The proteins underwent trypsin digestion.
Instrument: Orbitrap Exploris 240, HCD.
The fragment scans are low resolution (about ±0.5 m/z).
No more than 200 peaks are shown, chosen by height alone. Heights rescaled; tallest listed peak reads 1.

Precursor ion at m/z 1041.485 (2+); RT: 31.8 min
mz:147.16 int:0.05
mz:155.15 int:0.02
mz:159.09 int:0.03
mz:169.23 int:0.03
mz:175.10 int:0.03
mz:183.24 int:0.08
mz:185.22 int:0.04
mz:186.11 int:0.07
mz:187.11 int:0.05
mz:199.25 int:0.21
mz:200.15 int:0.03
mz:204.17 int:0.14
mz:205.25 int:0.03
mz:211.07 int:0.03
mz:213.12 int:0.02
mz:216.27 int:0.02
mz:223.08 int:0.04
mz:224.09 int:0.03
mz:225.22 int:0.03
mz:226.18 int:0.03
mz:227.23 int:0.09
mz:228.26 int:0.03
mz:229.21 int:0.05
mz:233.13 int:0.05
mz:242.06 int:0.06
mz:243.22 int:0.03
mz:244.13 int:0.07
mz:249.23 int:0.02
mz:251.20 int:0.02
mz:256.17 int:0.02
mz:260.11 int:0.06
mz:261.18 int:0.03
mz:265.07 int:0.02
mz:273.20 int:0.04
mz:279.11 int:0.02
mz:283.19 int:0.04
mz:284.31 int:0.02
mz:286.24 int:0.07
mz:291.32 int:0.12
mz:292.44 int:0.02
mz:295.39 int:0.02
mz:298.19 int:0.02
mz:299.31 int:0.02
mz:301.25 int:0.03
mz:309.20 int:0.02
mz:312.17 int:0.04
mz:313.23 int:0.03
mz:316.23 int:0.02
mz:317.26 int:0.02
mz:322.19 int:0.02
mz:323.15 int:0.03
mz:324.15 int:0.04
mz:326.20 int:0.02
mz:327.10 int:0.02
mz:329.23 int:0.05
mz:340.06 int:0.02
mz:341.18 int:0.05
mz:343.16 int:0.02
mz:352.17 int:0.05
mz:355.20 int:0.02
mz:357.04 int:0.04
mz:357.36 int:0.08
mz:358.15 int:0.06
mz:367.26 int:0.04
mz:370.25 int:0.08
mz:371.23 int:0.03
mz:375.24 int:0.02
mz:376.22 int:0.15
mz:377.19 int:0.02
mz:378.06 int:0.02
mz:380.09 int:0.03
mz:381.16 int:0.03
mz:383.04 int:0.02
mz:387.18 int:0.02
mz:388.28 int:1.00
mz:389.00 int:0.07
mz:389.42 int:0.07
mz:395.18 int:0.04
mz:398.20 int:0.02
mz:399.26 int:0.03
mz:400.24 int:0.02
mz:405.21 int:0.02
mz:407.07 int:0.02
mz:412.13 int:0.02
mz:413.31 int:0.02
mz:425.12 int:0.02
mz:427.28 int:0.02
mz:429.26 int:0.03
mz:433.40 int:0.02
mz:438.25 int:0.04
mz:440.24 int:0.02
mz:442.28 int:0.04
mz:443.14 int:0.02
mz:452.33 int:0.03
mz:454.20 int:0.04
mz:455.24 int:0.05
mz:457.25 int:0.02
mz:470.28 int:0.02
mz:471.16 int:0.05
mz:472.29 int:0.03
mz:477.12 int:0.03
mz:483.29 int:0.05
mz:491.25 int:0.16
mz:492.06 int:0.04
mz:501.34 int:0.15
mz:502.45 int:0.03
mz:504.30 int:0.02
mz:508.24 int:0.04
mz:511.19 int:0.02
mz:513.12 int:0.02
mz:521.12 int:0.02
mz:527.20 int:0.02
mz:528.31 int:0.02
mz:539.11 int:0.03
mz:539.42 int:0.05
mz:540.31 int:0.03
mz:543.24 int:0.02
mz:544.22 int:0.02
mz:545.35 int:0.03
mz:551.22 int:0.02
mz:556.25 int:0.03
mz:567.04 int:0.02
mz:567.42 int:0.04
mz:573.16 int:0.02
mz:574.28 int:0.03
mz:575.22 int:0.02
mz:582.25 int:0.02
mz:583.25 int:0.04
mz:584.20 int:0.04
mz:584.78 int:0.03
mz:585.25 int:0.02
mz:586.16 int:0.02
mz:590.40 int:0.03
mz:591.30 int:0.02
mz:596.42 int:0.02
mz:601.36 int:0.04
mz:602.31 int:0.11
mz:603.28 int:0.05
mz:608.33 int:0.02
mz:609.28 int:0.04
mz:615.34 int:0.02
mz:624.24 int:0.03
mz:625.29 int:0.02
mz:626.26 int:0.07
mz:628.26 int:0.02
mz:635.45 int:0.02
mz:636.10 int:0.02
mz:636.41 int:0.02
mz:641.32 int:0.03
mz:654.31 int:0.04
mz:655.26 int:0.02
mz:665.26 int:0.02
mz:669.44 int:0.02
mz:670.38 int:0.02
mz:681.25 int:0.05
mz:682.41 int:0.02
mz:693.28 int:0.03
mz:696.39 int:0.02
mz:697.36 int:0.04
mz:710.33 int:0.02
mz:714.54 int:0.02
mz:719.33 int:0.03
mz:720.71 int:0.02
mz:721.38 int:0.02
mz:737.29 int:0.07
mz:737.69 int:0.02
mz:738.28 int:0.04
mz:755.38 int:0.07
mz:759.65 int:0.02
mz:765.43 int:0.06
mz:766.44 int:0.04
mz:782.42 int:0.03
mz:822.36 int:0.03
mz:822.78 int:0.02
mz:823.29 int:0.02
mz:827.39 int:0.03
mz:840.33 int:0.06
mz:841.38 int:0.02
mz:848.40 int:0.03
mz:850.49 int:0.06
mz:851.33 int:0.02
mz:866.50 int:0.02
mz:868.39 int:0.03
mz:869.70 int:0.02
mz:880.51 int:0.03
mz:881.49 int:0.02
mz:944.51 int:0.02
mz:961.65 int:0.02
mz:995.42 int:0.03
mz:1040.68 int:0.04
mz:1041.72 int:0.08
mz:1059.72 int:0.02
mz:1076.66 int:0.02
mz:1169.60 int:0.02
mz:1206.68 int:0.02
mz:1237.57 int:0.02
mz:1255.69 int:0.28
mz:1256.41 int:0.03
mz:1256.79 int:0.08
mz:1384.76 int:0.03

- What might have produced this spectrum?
  ILGDANNEPYDDYTLPSGK - 0.99

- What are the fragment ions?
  [(147.16, "y(1)+"), (199.25, "a(2)+"), (204.17, "y(2)+"), (227.23, "b(2)+"), (273.20, "y(3)-H2O+"), (291.32, "y(3)+"), (370.25, "y(4)-H2O+"), (388.28, "y(4)+"), (399.26, "b(4)+"), (442.28, "a(5)+"), (452.33, "b(5)-H2O+"), (483.29, "y(5)-H2O+"), (501.34, "y(5)+"), (502.45, "y(5)+ iso1"), (567.42, "b(6)-NH3+"), (602.31, "y(6)+"), (603.28, "y(6)+ iso1"), (765.43, "y(7)+"), (766.44, "y(7)+ iso1"), (827.39, "b(8)+"), (880.51, "y(8)+"), (1237.57, "y(11)-H2O+"), (1255.69, "y(11)+"), (1384.76, "y(12)+")]

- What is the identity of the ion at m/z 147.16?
  m/z 147.16 is y(1)+: the last residue (K), charge 1+.

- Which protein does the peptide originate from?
  Apolipophorins (LOC408961, A0A7M7SQ18), residues 2938 to 2956.

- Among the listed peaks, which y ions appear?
  y1, y2, y3, y4, y5, y6, y7, y8, y11 and y12.

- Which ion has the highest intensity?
  m/z 388.28 is y(4)+: the last 4 residues (PSGK), charge 1+.